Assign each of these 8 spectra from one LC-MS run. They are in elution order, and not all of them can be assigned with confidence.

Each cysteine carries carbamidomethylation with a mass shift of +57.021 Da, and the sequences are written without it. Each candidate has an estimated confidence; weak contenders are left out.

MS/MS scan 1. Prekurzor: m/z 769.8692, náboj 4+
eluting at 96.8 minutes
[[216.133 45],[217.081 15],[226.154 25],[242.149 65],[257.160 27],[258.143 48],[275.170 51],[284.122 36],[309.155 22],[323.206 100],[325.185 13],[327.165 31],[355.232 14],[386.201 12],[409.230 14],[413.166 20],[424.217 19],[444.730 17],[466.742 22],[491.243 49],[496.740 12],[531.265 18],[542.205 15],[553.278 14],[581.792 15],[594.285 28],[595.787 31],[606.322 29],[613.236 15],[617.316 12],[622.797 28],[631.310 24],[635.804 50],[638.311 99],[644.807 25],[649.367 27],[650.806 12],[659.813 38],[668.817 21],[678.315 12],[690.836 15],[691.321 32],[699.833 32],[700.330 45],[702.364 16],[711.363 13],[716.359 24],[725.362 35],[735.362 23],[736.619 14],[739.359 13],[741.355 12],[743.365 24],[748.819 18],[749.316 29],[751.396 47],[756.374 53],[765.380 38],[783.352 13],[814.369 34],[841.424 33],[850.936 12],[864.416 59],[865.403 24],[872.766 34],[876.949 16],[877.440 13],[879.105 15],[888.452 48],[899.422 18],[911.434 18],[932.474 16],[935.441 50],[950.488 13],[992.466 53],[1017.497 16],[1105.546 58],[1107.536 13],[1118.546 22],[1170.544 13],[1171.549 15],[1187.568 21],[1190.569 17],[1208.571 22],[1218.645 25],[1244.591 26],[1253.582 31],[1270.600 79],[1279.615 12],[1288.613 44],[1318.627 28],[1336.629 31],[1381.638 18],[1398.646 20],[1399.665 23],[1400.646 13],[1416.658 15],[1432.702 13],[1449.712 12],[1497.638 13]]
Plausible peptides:
1) ESKPPKPADEEAGIIQTS[+79.9663]TEHIFSEQK (95%)
Molecular formula: C130H207N34O50P | Theoretical neutral mass: 3075.4438 Da | Matched intensity: 56% | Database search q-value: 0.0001 | Precursor neutral mass: 3075.448 Da
Assigned peaks: 275.170 is y2, 491.243 is y4, 638.311 is y5, 751.396 is y6, 888.452 is y7, 444.730 is y7 2+, 1017.497 is y8, 1118.546 is y9, 814.369 is y13 2+, 899.422 is y15 2+, 911.434 is y24 3+, 217.081 is b2, 950.488 is b9, 1208.571 is b11, 1279.615 is b12, 1336.629 is b13, 668.817 is b13 2+, 1449.712 is b14, 725.362 is b14 2+, 257.160 is y2-H2O, 258.143 is y2-NH3, 386.201 is y3-H2O, 1187.568 is y10-H3PO4, 594.285 is y10-H3PO4 2+, 1288.613 is y11-H3PO4, 644.807 is y11-H3PO4 2+, 1416.658 is y12-H3PO4, 748.819 is y12-H2O 2+, 749.316 is y12-NH3 2+, 327.165 is b3-H2O, 424.217 is b4-H2O, 649.367 is b6-H2O, 325.185 is b6-H2O 2+, 409.230 is b8-H2O 2+, 932.474 is b9-H2O, 466.742 is b9-H2O 2+, 531.265 is b10-H2O 2+, 1190.569 is b11-H2O, 595.787 is b11-H2O 2+, 631.310 is b12-H2O 2+, 1318.627 is b13-H2O, 659.813 is b13-H2O 2+, 1432.702 is b14-NH3, 716.359 is b14-H2O 2+, 216.133 is internal SK, 226.154 is internal KP, 242.149 is internal IQ, 284.122 is internal PAD, 323.206 is internal KPP, 355.232 is internal IIQ, 413.166 is internal PADE, 542.205 is internal PADEE, 606.322 is internal PPKPAD

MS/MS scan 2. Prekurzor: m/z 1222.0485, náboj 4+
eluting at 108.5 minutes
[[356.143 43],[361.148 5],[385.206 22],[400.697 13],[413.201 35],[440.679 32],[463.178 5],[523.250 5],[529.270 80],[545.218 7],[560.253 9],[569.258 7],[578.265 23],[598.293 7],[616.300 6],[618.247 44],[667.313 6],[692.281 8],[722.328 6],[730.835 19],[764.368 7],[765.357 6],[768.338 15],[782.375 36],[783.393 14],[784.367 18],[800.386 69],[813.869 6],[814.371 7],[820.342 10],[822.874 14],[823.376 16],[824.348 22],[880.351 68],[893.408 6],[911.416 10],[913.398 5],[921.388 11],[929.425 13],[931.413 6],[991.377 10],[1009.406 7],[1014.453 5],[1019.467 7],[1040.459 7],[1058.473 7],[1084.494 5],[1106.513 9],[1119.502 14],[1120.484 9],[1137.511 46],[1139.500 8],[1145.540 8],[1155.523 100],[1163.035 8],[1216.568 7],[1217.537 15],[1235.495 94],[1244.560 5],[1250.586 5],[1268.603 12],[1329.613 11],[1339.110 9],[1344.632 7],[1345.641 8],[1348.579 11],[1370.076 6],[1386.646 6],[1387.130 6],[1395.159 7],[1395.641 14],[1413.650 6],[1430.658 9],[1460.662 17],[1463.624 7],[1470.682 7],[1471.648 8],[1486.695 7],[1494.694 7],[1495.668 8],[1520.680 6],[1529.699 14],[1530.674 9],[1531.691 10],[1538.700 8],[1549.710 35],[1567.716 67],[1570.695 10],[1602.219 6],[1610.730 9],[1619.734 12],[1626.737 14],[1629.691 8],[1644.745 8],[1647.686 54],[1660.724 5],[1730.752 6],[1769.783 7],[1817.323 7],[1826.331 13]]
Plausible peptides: no peptide assigned
Precursor neutral mass: 4884.165 Da

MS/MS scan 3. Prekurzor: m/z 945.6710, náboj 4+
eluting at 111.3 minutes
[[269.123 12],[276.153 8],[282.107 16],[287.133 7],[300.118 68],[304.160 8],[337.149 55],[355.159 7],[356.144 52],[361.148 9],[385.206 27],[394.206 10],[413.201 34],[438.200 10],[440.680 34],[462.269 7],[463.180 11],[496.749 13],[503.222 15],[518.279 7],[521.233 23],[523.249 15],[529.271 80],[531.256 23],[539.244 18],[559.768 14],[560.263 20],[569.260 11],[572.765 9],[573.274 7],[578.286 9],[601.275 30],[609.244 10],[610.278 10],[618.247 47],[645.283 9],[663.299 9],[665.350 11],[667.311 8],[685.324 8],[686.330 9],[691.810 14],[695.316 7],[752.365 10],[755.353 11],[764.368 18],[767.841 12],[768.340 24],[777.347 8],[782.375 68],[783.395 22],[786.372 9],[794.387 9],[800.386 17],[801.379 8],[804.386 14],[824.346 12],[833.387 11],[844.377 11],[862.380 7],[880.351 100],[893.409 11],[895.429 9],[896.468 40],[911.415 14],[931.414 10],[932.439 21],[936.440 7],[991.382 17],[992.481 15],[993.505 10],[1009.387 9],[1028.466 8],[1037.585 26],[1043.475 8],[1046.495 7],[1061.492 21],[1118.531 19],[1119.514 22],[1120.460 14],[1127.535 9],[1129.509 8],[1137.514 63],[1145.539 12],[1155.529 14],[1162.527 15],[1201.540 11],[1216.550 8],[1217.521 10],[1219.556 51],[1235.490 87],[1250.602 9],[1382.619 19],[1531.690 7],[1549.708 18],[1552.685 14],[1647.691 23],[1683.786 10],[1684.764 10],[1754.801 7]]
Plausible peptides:
1) EPQPSPPAQETGYSTLAQSYPSDLPEEPSS[+79.9663]PQER (80%)
2) EPQPSPPAQETGYSTLAQSYPSDLPEEPS[+79.9663]SPQER (15%)
Localization is not certain.
Precursor neutral mass: 3778.655 Da
Assigned peaks for the first candidate: 304.160 is y2, 529.271 is y4, 880.351 is y7, 440.680 is y7 2+, 1009.387 is y8, 1235.490 is y10, 618.247 is y10 2+, 1647.691 is y14, 824.346 is y14 2+, 355.159 is b3, 539.244 is b5, 804.386 is b8, 932.439 is b9, 1061.492 is b10, 1162.527 is b11, 1219.556 is b12, 1382.619 is b13, 1683.786 is b16, 1754.801 is b17, 287.133 is y2-NH3, 685.324 is y6-H3PO4, 782.375 is y7-H3PO4, 911.415 is y8-H3PO4, 991.382 is y8-H2O, 1137.514 is y10-H3PO4, 569.260 is y10-H3PO4 2+, 609.244 is y10-H2O 2+, 1250.602 is y11-H3PO4, 1549.708 is y14-H3PO4, 337.149 is b3-H2O, 521.233 is b5-H2O, 786.372 is b8-H2O, 1043.475 is b10-H2O, 1201.540 is b12-H2O, 1552.685 is b15-H2O, 282.107 is internal PSD-H2O, 300.118 is internal PSD, 356.144 is internal PEE, 394.206 is internal PPAQ, 413.201 is internal PSDL, 463.180 is internal YPSD, 523.249 is internal PPAQE

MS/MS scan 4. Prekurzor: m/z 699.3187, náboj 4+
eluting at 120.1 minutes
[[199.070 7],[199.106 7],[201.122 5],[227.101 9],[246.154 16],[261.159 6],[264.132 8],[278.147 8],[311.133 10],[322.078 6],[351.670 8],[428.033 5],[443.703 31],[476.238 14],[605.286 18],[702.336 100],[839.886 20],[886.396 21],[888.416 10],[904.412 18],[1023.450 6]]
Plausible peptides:
1) EAQSPS[+79.9663]PPHPVSM[+15.9949]GPPTLWPETEAR (30%)
2) EAQS[+79.9663]PSPPHPVSM[+15.9949]GPPTLWPETEAR (15%)
3) EAQSPSPPHPVS[+79.9663]M[+15.9949]GPPTLWPETEAR (5%)
4) EAQSPSPPHPVSM[+15.9949]GPPT[+79.9663]LWPETEAR (5%)
5) something else (45%)
Localization is not certain.
Precursor neutral mass: 2793.246 Da
Assigned peaks for the first candidate: 246.154 is y2, 476.238 is y4, 605.286 is y5, 702.336 is y6, 351.670 is y6 2+, 888.416 is y7, 311.133 is b3-H2O, 199.106 is internal PT, 227.101 is internal PE

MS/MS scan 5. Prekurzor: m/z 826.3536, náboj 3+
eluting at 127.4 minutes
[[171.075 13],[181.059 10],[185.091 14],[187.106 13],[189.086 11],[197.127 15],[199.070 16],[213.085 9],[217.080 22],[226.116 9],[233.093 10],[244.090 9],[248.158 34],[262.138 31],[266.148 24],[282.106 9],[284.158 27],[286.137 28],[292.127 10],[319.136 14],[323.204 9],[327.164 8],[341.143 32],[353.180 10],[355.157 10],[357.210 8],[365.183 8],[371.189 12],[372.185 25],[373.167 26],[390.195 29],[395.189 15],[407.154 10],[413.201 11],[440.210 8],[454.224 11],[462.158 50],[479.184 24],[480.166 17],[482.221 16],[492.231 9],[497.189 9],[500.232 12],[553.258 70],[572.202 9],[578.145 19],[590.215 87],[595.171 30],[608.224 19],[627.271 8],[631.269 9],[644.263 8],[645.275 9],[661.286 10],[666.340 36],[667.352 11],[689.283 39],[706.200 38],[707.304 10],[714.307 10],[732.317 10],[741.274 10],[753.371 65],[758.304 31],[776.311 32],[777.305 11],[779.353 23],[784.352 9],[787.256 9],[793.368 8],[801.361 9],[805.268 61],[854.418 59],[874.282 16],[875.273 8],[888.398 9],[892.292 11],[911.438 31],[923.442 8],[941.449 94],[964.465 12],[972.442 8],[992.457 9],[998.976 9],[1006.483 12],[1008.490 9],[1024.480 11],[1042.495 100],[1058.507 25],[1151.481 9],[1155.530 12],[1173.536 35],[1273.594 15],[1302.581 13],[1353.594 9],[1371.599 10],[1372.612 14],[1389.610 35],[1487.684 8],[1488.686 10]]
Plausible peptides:
1) [-17.0265]-QSS[+79.9663]PDQVSPVSEMTSTSLYQDK (95%)
Molecular formula: C100H158N25O44PS | Theoretical neutral mass: 2476.0353 Da | Matched intensity: 57% | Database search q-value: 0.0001 | Precursor neutral mass: 2476.039 Da
Assigned peaks: 262.138 is y2, 390.195 is y3, 553.258 is y4, 666.340 is y5, 753.371 is y6, 854.418 is y7, 941.449 is y8, 1042.495 is y9, 1173.536 is y10, 1302.581 is y11, 1389.610 is y12, 1488.686 is y13, 793.368 is y14 2+, 199.070 is b2, 578.145 is b5, 706.200 is b6, 805.268 is b7, 372.185 is y3-H2O, 373.167 is y3-NH3, 923.442 is y8-H2O, 1024.480 is y9-H2O, 1155.530 is y10-H2O, 1371.599 is y12-H2O, 181.059 is b2-H2O, 480.166 is b5-H3PO4, 608.224 is b6-H3PO4, 787.256 is b7-H2O, 875.273 is b8-NH3, 171.075 is a2, 185.091 is internal SP, 187.106 is internal VS, 189.086 is internal TS, 197.127 is internal PV, 213.085 is internal PD, 217.080 is internal SE, 233.093 is internal MT, 244.090 is internal DQ, 266.148 is internal VSP-H2O, 284.158 is internal VSP, 292.127 is internal YQ, 341.143 is internal PDQ, 371.189 is internal SPVS, 407.154 is internal YQD, 413.201 is internal PVSE, 440.210 is internal PDQV, 1372.612 is y12-H2O isotope

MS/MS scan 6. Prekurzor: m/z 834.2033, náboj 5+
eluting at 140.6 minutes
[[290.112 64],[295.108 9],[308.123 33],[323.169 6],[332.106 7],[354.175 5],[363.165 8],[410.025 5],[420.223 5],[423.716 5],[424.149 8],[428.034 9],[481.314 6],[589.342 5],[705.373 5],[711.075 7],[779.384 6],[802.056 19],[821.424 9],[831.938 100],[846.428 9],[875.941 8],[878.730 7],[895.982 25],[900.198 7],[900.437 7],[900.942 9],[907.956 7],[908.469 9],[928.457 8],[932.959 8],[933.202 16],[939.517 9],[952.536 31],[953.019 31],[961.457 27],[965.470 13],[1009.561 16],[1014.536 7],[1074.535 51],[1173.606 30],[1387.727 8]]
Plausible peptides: no peptide assigned
Precursor neutral mass: 4165.980 Da

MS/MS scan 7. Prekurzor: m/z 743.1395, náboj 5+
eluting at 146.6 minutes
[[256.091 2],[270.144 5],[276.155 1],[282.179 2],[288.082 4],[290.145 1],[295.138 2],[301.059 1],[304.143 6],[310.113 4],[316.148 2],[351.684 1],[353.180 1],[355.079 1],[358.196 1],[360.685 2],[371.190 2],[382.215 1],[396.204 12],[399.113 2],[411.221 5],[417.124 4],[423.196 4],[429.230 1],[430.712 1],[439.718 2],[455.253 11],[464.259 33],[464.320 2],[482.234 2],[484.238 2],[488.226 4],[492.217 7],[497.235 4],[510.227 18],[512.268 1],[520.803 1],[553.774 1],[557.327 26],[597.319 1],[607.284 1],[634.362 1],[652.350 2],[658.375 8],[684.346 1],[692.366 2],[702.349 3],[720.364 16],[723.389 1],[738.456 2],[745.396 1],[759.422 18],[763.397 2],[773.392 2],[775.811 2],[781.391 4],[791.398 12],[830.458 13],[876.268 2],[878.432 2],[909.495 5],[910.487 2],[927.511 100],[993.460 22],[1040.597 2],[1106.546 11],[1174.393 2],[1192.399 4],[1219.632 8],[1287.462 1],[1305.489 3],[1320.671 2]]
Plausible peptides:
1) GHDLSPLASDILTNTS[+79.9663]GSMDEGDDYLPATTPALEK (35%)
2) GHDLSPLASDILTNTSGS[+79.9663]MDEGDDYLPATTPALEK (35%)
3) GHDLSPLASDILTNT[+79.9663]SGSMDEGDDYLPATTPALEK (20%)
Localization is not certain.
Precursor neutral mass: 3710.661 Da
Assigned peaks for the first candidate: 276.155 is y2, 557.327 is y5, 658.375 is y6, 759.422 is y7, 830.458 is y8, 927.511 is y9, 464.259 is y9 2+, 1040.597 is y10, 520.803 is y10 2+, 310.113 is b3, 423.196 is b4, 510.227 is b5, 607.284 is b6, 304.143 is b6 2+, 720.364 is b7, 360.685 is b7 2+, 791.398 is b8, 396.204 is b8 2+, 878.432 is b9, 439.718 is b9 2+, 993.460 is b10, 497.235 is b10 2+, 1106.546 is b11, 553.774 is b11 2+, 1219.632 is b12, 1320.671 is b13, 909.495 is y9-H2O, 910.487 is y9-NH3, 455.253 is y9-H2O 2+, 492.217 is b5-H2O, 295.138 is b6-H2O 2+, 702.349 is b7-H2O, 351.684 is b7-H2O 2+, 773.392 is b8-H2O, 430.712 is b9-H2O 2+, 488.226 is b10-H2O 2+, 482.234 is a5, 692.366 is a7, 270.144 is internal PAT, 282.179 is internal PLA, 288.082 is internal GDD, 316.148 is internal DLS, 371.190 is internal PATT, 411.221 is internal PALE, 417.124 is internal DEGD, 429.230 is internal SDIL, 484.238 is internal PLASD, 597.319 is internal PLASDI

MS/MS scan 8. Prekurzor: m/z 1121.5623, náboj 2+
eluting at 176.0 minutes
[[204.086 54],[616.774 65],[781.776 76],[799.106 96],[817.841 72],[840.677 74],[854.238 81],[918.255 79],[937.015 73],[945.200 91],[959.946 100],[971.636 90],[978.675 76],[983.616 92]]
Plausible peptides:
1) S[+79.9663]LADIRS[+79.9663]NEIKIVQIKPSA (30%)
2) S[+79.9663]LADIRSNEIKIVQIKPS[+79.9663]A (5%)
3) something else (65%)
Localization is not certain.
Precursor neutral mass: 2241.110 Da
Assigned peaks for the first candidate: 983.616 is y9, 937.015 is y16-H2O 2+

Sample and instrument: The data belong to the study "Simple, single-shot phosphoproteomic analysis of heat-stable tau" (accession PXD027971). Species listed for the study: Macaca mulatta and Rattus norvegicus. Heat-stable (boiled, high salt, beta-mercaptoethanol) brain lysate; DTT or TCEP reduction, iodoacetamide alkylation, trypsin digestion, C18 desalting; total or TiO2-enriched phosphopeptides; nanoAcquity C18 140 min gradient, Q Exactive Plus, top-20 DDA HCD. The sample was digested using trypsin.